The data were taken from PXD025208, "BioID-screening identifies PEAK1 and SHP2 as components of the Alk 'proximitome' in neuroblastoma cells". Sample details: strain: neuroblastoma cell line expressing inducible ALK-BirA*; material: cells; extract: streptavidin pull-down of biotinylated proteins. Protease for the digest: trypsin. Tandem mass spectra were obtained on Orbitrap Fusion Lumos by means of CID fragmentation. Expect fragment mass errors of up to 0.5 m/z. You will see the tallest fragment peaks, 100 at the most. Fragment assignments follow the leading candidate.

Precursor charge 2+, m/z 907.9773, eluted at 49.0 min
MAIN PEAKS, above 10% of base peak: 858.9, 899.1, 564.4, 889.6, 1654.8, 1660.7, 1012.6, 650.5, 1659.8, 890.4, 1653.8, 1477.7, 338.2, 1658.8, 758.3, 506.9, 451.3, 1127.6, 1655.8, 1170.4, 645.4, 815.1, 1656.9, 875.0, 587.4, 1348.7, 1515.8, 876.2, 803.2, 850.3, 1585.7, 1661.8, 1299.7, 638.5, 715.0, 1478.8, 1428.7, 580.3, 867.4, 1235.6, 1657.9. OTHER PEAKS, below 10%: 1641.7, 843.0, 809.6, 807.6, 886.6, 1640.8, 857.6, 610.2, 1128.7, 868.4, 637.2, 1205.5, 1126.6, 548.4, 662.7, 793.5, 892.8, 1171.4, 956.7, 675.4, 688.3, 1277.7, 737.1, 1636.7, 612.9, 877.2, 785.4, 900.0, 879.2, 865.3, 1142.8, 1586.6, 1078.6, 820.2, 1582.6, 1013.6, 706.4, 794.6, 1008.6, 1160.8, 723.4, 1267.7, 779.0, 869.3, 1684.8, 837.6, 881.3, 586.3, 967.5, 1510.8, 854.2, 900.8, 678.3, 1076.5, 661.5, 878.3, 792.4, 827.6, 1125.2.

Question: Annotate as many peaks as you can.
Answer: {"y2": 338.2, "y4": 580.3, "y5": 1012.6, "y6": 1127.6, "y6^2": 564.4, "y8": 1299.7, "y8^2": 650.5, "y9": 1428.7, "y9^2": 715.0, "y10": 1515.8, "y10^2": 758.3, "y11^2": 815.1, "y12^2": 858.9, "b7": 688.3, "b8": 803.2, "b9": 1235.6, "b10": 1348.7, "b11": 1477.7, "b12": 1640.8, "b8-H2O": 785.4, "p-H2O^2": 899.1, "y5 iso1": 1013.6, "y6 iso1": 1128.7, "b11 iso1": 1478.8, "b12 iso1": 1641.7}

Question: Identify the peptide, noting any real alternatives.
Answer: VSISEGDDK[+304.2071]IEYR
Confidence in the match: 99%

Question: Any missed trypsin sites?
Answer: 1 found, after K9.

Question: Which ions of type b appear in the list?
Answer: b7, b8, b9, b10, b11 and b12.

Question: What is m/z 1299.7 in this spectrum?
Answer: It is y8 at m/z 1299.7: the last 8 residues (GDDKIEYR), charge 1+.